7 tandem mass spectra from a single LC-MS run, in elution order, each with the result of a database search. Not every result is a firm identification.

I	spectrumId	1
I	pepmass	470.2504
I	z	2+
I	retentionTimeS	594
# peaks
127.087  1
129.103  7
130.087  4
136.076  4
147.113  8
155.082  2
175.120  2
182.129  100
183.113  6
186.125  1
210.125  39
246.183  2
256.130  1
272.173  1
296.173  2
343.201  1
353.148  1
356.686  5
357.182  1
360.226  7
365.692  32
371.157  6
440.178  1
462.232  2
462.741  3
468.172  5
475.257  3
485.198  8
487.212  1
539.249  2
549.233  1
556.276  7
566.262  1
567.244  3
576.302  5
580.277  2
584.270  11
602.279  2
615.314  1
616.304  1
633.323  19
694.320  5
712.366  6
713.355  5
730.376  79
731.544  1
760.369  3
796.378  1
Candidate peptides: unassigned

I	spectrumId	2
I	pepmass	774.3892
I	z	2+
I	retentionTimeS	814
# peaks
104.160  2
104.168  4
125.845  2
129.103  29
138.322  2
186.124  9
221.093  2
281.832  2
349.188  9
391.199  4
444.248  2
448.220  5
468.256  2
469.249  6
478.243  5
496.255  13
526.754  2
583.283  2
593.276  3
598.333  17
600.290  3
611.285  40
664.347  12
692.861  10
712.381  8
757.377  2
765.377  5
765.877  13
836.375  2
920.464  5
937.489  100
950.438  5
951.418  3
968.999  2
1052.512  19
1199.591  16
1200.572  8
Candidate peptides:
  FGKYDPQNPT(-h2o)KDR (prob. 20%)
  FGKYDPQNPTKD(-h2o)R (prob. 15%)
  something unlisted (prob. 65%)
Peak identities (best match):
* 937.489 = y(8)
* 611.285 = b(5)
* 1052.512 = y(9)
* 598.333 = y(5)
* 496.255 = b(4)
* 765.877 = p-NH3++
* 186.124 = internal GK
* 349.188 = internal GKY
* 712.381 = y(6)
* 469.249 = y(8)++
* 765.377 = p-H2O++
* 478.243 = b(4)-H2O
* 950.438 = b(8)
* 920.464 = y(8)-NH3
* 593.276 = b(5)-H2O
* 526.754 = y(9)++

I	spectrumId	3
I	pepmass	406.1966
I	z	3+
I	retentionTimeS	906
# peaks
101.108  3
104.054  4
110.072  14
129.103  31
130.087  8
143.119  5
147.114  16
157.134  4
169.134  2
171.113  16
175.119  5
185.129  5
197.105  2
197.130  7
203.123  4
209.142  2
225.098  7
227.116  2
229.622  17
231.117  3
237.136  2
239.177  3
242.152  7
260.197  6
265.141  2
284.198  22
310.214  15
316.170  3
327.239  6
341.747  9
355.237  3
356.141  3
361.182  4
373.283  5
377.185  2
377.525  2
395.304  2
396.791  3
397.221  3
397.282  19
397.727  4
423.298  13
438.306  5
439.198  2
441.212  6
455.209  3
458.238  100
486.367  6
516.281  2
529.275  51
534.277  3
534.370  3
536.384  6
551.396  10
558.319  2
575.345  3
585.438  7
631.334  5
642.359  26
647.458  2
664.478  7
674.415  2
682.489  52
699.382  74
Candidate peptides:
  SHMVMPHGIHA (prob. 85%)
  something unlisted (prob. 15%)
Monoisotopic mass: 1215.5641 Da
Mass error: +3.2 ppm
Intensity explained: 8%
Cleavages seen: 9 of 10
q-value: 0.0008
Order not fixed by the main ion series: H10-A11
Peak identities:
* 110.072 = immonium H
* 225.098 = b(2)
* 631.334 = y(6)
* 104.054 = immonium M
* 356.141 = b(3)
* 455.209 = b(4)
* 316.170 = y(6)++
* 534.277 = y(5)
* 397.221 = y(4)
* 197.105 = a(2)
* 439.198 = b(8)++
* 377.185 = y(10)+++
* 227.116 = y(2)

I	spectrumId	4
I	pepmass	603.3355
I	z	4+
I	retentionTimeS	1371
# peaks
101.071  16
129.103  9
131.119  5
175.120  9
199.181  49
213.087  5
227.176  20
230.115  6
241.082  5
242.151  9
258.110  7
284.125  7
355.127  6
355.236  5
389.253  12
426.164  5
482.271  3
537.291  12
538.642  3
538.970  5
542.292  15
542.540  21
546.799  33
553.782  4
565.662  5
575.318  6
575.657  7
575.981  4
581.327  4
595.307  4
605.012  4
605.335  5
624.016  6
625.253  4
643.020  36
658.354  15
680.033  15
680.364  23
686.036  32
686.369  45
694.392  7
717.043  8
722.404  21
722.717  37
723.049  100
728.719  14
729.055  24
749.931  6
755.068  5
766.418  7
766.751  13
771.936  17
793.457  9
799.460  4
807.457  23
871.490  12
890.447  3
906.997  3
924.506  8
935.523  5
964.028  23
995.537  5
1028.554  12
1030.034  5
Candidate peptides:
  ILQEGGAQAVKLE(me)GGQE(me)VADTIR (prob. 30%)
  ILQEGGAQAVKLEGGQE(me)VAD(me)TIR (prob. 20%)
  ILQEGGAQAVK(me)LE(me)GGQEVADTIR (prob. 10%)
  ILQEGGAQAVK(me)LEGGQE(me)VADTIR (prob. 10%)
  something unlisted (prob. 30%)
Peak identities (best match):
* 199.181 = a(2)
* 686.369 = y(20)+++ isotope
* 643.020 = y(19)+++
* 686.036 = y(20)+++
* 729.055 = y(21)+++ isotope
* 807.457 = y(15)++
* 964.028 = y(19)++
* 722.404 = y(13)++
* 227.176 = b(2)
* 771.936 = y(14)++
* 101.071 = immonium Q
* 658.354 = y(12)++
* 728.719 = y(21)+++
* 766.751 = y(22)+++ isotope
* 871.490 = y(16)++
* 1028.554 = y(20)++
* 389.253 = y(3)
* 175.120 = y(1)
* 766.418 = y(22)+++
* 258.110 = internal E(me)GG
* 624.016 = y(18)+++
* 575.318 = y(5)
* 935.523 = y(18)++
* 355.236 = b(3)
* 581.327 = y(16)+++
* 605.012 = y(17)+++
* 538.642 = y(15)+++
* 906.997 = y(17)++

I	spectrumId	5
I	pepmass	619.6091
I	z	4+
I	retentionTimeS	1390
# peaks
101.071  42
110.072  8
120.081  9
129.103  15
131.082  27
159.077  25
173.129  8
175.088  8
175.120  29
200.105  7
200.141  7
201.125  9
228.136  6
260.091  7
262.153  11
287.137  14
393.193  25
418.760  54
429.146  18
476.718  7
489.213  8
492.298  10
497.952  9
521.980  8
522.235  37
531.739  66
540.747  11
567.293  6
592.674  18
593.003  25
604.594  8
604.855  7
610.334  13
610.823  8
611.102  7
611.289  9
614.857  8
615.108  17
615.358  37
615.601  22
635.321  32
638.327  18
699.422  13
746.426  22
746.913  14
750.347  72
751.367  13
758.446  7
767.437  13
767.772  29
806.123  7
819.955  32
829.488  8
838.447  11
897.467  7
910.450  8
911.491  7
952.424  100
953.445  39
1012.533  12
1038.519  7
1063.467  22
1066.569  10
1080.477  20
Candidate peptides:
  RVRPLVDFPVVERPDAVKPER picked at isotope +1 (prob. 50%)
  something unlisted (prob. 50%)
Peak identities:
* 418.760 = b(7)++
* 615.358 = p-NH3++++ isotope
* 819.955 = y(14)++
* 175.120 = y(1)
* 767.772 = b(20)+++ isotope
* 746.426 = y(13)++
* 592.674 = b(15)+++
* 615.108 = p-NH3++++
* 287.137 = y(2)-NH3
* 767.437 = b(20)+++
* 699.422 = y(6)
* 492.298 = b(8)++
* 120.081 = immonium F
* 497.952 = y(13)+++
* 521.980 = b(13)+++
* 614.857 = p-H2O++++
* 911.491 = y(8)

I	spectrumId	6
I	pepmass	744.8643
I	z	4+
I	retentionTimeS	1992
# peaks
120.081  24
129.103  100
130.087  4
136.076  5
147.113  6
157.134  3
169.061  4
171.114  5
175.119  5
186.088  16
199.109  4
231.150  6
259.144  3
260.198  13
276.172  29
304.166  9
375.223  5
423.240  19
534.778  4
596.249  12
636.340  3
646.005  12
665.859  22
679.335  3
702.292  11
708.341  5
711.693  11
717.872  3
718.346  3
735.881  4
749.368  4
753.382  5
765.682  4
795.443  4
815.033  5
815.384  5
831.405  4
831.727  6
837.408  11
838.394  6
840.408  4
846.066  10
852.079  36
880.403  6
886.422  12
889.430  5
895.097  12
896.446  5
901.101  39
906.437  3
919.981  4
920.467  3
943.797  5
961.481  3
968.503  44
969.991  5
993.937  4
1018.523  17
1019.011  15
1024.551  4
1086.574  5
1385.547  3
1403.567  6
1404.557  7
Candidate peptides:
  FKFPIRTTPEGSIVPDAGFETGTDDLK, carrying a calcium ion in place of two protons (+37.947 Da) at an undetermined site (prob. 40%)
  something unlisted (prob. 60%)
Peak identities:
* 129.103 = y(1)-H2O
* 901.101 = y(25)+++
* 852.079 = y(24)+++
* 276.172 = b(2)
* 120.081 = immonium F
* 423.240 = b(3)
* 260.198 = y(2)
* 596.249 = y(11)++
* 702.292 = y(13)++
* 880.403 = y(17)++
* 1403.567 = y(13)
* 147.113 = y(1)
* 375.223 = y(3)
* 943.797 = y(26)+++
* 130.087 = y(1)-NH3
* 749.368 = y(7)
* 259.144 = b(2)-NH3
* 1385.547 = y(13)-H2O

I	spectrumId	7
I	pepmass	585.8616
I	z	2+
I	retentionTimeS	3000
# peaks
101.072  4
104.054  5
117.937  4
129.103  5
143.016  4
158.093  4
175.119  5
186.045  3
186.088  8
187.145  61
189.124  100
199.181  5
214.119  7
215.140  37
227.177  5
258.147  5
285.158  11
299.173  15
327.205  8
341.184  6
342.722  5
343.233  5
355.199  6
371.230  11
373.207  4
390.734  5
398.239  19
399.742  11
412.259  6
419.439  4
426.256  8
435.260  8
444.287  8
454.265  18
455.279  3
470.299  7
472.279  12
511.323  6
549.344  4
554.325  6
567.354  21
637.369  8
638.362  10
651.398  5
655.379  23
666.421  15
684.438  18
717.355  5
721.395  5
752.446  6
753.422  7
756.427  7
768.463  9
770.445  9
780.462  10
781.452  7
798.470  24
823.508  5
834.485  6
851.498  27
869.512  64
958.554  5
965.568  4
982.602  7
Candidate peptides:
  TLTGVLVNAIIG (prob. 99%)
Monoisotopic mass: 1169.7020 Da
Mass error: +5.7 ppm
Intensity explained: 72%
Cleavages seen: 7 of 11
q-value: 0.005
Source protein: sulfate adenylyltransferase (SAMN02745219_03055, A0A1M6L4S9)
Order not fixed by the main ion series: T1-L2, T3-G4, L6-V7, I11-G12
Peak identities:
* 189.124 = y(2)
* 869.512 = b(9)
* 187.145 = a(2)
* 215.140 = b(2)
* 851.498 = b(9)-H2O
* 798.470 = b(8)
* 567.354 = b(6)-H2O
* 398.239 = internal LVNA
* 454.265 = b(5)-H2O
* 684.438 = b(7)
* 666.421 = b(7)-H2O
* 299.173 = internal NAI
* 472.279 = b(5)
* 285.158 = internal VNA
* 371.230 = internal LTGV
* 780.462 = b(8)-H2O
* 444.287 = a(5)
* 186.088 = internal NA
* 327.205 = internal LVN
* 214.119 = internal VN
* 982.602 = b(10)
* 781.452 = b(8)-NH3
* 355.199 = b(4)-H2O
* 412.259 = internal NAII
* 227.177 = internal II
* 258.147 = internal TGV
* 199.181 = internal II-CO
* 373.207 = b(4)
* 965.568 = b(10)-NH3
* 158.093 = internal NA-CO

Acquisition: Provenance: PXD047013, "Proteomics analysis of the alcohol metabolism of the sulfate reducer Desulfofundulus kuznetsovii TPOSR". Source species: Desulfofundulus sp. TPOSR. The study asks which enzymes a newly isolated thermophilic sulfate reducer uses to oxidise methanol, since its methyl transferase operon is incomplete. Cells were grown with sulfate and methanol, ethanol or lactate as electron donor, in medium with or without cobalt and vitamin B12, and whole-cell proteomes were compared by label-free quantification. Sample conditions: strain: TPOSR (DSM 110707); genome: GCF_011393055.1; material: cells; treatment: lactate (20 mM) as electron donor; time: mid-exponential phase. Proteins were cut into peptides with trypsin. Fragmentation was carried out by HCD, with Orbitrap Exploris 480 as the instrument.